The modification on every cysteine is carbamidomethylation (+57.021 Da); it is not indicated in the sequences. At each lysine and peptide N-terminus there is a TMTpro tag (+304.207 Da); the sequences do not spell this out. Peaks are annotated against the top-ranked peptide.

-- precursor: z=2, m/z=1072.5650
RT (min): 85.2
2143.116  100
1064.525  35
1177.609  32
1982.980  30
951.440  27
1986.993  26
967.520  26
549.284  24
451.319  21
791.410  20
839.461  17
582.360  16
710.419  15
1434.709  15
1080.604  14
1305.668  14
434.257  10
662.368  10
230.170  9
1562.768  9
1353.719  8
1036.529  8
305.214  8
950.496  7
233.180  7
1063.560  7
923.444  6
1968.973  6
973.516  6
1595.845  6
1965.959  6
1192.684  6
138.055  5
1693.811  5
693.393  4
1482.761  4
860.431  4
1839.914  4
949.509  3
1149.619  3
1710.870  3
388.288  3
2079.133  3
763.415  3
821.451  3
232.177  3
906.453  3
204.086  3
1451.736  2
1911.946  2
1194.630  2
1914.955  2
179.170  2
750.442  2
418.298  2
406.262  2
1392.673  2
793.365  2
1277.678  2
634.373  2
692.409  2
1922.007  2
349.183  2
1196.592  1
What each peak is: 305.214 intact tag, 406.262 a1, 434.257 b1, 451.319 y1, 549.284 b2, 582.360 y2, 634.373 a3, 662.368 b3, 692.409 y3-18, 693.393 y3-17, 710.419 y3, 763.415 a4, 791.410 b4, 821.451 y4-18, 839.461 y4, 923.444 a5, 949.509 y5-18, 950.496 y5-17, 951.440 b5, 967.520 y5, 1036.529 a6, 1063.560 precursor-18(2+), 1064.525 b6, 1080.604 y6, 1149.619 a7, 1177.609 b7, 1277.678 a8, 1305.668 b8, 1353.719 y8, 1434.709 b9, 1482.761 y9, 1562.768 b10, 1595.845 y10, 1693.811 b11, 1710.870 y11
Candidates:
* EDLECLIQEQMK | confident, 99%
Modified residues: only the fixed ones
Explained intensity: 61%
From protein: Gamma-adducin (Add3, Q62847)
Protein positions: 69-80
Taxon: Rattus norvegicus
Precursor neutral mass: 2143.115 Da
Order not fixed by the main ion series: none

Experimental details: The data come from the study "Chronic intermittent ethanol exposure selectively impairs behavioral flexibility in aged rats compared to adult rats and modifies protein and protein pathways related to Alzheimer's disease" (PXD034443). The sample material stems from Rattus norvegicus. Sample details: material: hippocampus; time: aged (70 weeks old at start); tmt mix: ethanol gavage and water gavage rats; fraction: 19. The protease here was trypsin. Recorded on Q Exactive HF.